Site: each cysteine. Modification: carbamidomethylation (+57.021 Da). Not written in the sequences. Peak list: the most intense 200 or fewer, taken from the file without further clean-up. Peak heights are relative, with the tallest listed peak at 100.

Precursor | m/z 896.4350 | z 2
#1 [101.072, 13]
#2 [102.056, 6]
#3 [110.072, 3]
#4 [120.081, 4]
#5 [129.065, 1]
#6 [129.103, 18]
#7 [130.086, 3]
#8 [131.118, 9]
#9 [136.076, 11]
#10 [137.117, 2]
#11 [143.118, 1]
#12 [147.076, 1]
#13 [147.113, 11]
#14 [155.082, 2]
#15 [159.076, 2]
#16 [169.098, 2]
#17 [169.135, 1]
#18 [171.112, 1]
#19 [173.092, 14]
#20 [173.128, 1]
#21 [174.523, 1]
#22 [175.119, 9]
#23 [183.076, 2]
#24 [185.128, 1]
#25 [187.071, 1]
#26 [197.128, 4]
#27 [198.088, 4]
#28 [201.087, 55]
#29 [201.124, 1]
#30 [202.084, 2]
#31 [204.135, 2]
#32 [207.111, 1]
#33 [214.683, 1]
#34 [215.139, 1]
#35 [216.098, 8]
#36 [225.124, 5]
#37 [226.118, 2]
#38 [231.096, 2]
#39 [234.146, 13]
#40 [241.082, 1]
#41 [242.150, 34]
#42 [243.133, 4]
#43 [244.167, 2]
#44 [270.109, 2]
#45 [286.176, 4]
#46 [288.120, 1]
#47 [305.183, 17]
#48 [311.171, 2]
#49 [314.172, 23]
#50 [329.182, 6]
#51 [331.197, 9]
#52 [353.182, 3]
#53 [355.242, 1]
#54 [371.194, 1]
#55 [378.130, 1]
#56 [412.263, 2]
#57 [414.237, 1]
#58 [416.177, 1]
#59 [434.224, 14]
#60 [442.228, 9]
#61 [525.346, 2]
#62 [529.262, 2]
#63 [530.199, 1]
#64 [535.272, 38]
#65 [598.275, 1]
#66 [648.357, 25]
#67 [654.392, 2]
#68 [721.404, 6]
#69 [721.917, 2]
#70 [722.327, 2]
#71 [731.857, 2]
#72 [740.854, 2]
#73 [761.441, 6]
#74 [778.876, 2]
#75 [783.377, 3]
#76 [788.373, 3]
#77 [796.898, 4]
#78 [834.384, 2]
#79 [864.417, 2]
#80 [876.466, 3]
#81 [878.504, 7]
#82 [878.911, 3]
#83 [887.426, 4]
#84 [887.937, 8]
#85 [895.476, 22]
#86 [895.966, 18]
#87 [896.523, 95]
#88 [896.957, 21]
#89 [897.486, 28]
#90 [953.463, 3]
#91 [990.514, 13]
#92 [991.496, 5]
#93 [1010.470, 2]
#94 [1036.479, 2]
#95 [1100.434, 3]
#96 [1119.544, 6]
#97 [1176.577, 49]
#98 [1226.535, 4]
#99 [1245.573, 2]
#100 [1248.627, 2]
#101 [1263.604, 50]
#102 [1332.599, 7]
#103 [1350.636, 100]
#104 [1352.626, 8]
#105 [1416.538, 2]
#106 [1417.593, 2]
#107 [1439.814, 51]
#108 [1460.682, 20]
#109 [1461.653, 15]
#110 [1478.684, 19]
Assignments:
147.11,y1 +K
234.15,y2 +S
305.18,y3 +A
434.22,y4 +E
535.27,y5 +T
648.36,y6 +L
761.44,y7 +I
876.47,y8 +D
990.51,y9 +N
1119.54,y10 +E
1176.58,y11 +G
1263.60,y12 +S
1350.64,y13 +S
1478.68,y14 +Q
201.09,b2 +AE
314.17,b3 +I
442.23,b4 +Q
529.26,b5 +S
129.10,y1-H2O
130.09,y1-NH3
1460.68,y14-H2O
183.08,b2-H2O
598.28,b6-H2O
173.09,a2
286.18,a3
414.24,a4
887.43,p-H2O^2+
159.08,int(AS)
187.07,int(GE)
197.13,int(LT-H2O)
198.09,int(QS-H2O)
215.14,int(LT)
216.10,int(QS)
225.12,int(EI-H2O)
231.10,int(TE)
242.15,int(IQ)
243.13,int(EI)
270.11,int(EAS-H2O)
288.12,int(EAS)
311.17,int(IQS-H2O)
329.18,int(IQS)
353.18,int(EIQ-H2O)
371.19,int(EIQ)
101.07,Imm-Q
102.06,Imm-E
Top candidate: AEIQSSGENDILTEASK
Reliability: very high
Alternatives: nothing close
Modified residues: none; Molecular formula: C73H122N20O32; Calculated mass: 1790.8534 Da; Precursor error: +1.1 ppm; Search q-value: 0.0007; From protein: B-cell CLL/lymphoma 7 protein family member A (BCL7A, A0A8V1A7H5); Protein's organism: Gallus gallus; Precursor neutral mass: 1790.855 Da; Residues whose order the peaks leave open: A1-E2

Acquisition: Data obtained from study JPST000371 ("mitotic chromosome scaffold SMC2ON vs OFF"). The biological material was derived from Gallus gallus. Recorded for this sample: material: mitotic chromosome scaffold; silac mix: SMC2 on versus SMC2 off. Protease for the digest: trypsin. Spectra were acquired on LTQ Orbitrap Velos.